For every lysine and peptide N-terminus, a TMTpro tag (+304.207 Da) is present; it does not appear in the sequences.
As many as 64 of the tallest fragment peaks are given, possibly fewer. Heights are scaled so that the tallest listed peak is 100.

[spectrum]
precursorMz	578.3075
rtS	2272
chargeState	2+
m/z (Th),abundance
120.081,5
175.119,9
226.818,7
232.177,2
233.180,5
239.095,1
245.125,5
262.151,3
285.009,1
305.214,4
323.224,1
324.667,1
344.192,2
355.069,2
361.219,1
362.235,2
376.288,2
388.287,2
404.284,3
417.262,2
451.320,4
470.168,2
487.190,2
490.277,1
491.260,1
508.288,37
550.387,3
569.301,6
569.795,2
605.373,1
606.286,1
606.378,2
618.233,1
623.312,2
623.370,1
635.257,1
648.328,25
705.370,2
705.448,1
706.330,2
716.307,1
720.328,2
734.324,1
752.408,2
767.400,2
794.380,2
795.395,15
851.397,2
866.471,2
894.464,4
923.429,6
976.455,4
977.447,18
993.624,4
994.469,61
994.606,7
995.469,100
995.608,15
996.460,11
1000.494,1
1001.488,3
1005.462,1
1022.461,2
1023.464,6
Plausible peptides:
- GGNDFVSR (high, 99%)
PTMs: only the fixed ones; Molecular formula: C43[13C]7H79N13[15N]2O16; Mass error: -0.0 ppm; Explained intensity: 31%; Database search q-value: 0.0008; Protein match: Uncharacterized protein (Bd0675, Q6MQ12); Protein positions: 69-76; Cleavage: one end was not made by the enzyme; Order taken from the database: G2-N3
Fragment assignments:
175.119  y1
262.151  y2
361.219  y3
508.288  y4
623.312  y5
794.380  y7
362.235  b1
648.328  b4
795.395  b5
894.464  b6
245.125  y2-NH3
344.192  y3-NH3
490.277  y4-H2O
491.260  y4-NH3
606.286  y5-NH3
720.328  y6-NH3
767.400  a5
866.471  a6
569.301  p-H2O 2+
569.795  p-NH3 2+
120.081  immonium F
305.214  whole tag

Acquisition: Protein digestion was performed with trypsin. Data were collected on Orbitrap Fusion Lumos.